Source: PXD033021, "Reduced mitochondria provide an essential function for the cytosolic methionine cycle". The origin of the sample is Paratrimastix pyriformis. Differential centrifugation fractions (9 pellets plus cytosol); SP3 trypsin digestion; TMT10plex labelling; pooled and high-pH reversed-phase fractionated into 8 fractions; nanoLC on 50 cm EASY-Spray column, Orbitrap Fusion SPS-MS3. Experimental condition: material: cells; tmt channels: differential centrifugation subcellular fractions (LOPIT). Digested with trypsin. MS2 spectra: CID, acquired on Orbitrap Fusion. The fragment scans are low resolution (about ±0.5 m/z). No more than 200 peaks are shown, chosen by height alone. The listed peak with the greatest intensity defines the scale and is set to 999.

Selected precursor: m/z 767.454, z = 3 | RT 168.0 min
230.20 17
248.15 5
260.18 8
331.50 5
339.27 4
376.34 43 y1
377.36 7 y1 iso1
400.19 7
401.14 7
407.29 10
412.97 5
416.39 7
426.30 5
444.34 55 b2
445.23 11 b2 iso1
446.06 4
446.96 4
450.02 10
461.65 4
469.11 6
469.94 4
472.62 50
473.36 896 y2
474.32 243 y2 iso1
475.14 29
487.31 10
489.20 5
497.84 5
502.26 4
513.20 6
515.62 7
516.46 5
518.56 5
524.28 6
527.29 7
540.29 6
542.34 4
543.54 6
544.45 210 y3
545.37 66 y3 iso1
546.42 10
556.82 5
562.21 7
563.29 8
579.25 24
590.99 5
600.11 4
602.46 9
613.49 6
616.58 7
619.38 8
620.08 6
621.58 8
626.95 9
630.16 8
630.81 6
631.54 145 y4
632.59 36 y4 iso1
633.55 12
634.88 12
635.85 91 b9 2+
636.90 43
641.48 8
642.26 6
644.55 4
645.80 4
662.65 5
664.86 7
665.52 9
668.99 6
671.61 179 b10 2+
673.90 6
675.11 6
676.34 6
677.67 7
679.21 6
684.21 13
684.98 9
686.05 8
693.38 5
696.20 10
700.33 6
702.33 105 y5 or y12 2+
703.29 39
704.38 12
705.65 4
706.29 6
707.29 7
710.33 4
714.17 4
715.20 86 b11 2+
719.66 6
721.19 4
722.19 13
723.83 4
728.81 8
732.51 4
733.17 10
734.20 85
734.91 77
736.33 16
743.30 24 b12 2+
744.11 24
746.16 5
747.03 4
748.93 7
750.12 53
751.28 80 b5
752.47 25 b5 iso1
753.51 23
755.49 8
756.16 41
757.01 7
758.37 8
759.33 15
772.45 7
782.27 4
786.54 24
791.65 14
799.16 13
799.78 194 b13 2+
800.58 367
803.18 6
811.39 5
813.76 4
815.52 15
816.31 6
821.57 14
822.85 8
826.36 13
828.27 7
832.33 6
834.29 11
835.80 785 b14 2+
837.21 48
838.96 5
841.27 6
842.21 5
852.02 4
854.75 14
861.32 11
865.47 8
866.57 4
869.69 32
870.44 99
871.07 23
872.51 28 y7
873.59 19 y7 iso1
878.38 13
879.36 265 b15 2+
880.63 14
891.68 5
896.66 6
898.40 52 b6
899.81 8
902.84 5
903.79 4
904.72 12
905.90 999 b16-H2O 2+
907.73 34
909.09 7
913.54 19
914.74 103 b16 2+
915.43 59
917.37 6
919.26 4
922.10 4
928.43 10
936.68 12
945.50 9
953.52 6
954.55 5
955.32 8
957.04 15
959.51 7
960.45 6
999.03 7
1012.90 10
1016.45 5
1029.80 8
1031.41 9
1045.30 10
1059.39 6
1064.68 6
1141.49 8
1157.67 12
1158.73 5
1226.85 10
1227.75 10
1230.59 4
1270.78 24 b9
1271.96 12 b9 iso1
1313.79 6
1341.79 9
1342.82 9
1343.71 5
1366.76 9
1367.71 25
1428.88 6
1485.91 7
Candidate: (+229.16)-TLPPLFMQLASGIASAPK(+229.16), 0.99
Mods: a TMT 6/10/11-plex tag on the N-terminus and a TMT 6/10/11-plex tag on K18; Matched intensity: 67%; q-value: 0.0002; Protein match: PH domain-containing protein (PAPYR_1382, A0ABQ8UVQ2); Species: Paratrimastix pyriformis; Residues the ladder does not order: T1-L2, P3-L5, M7-L9